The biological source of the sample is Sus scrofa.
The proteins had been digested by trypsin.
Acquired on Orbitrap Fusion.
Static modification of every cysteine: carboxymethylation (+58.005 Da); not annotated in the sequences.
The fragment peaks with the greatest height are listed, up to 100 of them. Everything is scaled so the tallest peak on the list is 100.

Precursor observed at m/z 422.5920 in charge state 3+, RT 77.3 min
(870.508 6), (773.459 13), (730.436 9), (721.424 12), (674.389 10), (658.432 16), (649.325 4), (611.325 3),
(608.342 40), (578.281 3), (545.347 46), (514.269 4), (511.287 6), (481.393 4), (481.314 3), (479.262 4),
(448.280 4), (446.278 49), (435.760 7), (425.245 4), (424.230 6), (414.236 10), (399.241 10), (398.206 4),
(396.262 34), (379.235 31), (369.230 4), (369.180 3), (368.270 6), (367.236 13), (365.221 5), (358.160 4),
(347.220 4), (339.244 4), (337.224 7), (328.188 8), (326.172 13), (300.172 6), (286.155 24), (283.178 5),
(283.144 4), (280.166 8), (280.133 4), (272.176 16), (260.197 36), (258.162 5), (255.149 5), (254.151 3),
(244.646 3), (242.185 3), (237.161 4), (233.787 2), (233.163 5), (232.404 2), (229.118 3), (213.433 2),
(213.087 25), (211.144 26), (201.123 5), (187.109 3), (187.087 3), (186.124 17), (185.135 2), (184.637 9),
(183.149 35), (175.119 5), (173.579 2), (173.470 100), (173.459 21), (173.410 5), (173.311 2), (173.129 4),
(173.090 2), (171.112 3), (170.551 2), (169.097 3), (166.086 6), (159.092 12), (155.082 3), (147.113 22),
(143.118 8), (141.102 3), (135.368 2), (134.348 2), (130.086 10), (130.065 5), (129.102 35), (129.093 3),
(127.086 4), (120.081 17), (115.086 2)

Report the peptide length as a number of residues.
Residues: 11.

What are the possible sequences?
GKPIPDIVWLK
Estimated confidence: 99%

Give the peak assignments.
129.102,y1-H2O
130.086,y1-NH3
147.113,y1
159.092,W immonium
169.097,b2-NH3
186.124,b2
242.185,y2-H2O
260.197,y2
283.178,b3
326.172,int IPD
328.188,int DIV
379.235,b4-NH3
396.262,b4
399.241,int IVW
435.760,y7(2+)
446.278,y3
514.269,int DIVW
545.347,y4
608.342,b6
611.325,int PDIVW
658.432,y5
721.424,b7
773.459,y6
870.508,y7

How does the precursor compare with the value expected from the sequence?
Using the theoretical m/z of 422.5921, one obtains an error of -0.1 ppm.